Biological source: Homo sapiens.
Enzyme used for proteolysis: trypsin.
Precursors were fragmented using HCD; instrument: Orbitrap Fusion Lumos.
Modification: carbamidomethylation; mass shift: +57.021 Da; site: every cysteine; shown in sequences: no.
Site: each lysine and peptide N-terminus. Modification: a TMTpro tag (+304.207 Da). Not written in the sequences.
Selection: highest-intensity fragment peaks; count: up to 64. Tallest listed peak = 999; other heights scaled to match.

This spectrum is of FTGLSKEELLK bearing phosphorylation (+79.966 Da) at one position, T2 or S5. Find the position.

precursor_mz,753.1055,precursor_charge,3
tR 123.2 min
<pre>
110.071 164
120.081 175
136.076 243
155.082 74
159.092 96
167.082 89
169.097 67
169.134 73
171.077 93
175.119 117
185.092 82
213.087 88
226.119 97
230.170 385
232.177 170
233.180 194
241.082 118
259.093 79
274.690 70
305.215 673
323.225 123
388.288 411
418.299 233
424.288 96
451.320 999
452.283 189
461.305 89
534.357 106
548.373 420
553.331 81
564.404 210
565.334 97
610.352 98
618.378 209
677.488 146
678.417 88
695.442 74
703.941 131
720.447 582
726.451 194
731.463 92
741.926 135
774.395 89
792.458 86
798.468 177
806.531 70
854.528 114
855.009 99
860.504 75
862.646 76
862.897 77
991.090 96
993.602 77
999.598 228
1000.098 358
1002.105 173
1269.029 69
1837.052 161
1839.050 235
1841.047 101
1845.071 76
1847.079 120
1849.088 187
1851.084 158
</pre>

Supporting ion data: b2 at 553.331 and b3 at 610.352. Fit: S5, not T2. The answer is S5, corresponding to FTGLS[+79.9663]KEELLK.

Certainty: near certain
Matched peaks:
m/z 451.320: y1
m/z 564.404: y2
m/z 677.488: y3
m/z 806.531: y4
m/z 452.283: b1
m/z 553.331: b2
m/z 610.352: b3
m/z 854.528: y10-H3PO4^2
m/z 792.458: b5-H3PO4
m/z 741.926: b8-H3PO4^2
m/z 798.468: b9-H3PO4^2
m/z 855.009: b10-H3PO4^2
m/z 424.288: a1
m/z 720.447: prec-H3PO4^3
m/z 120.081: imm F
m/z 305.215: intact tag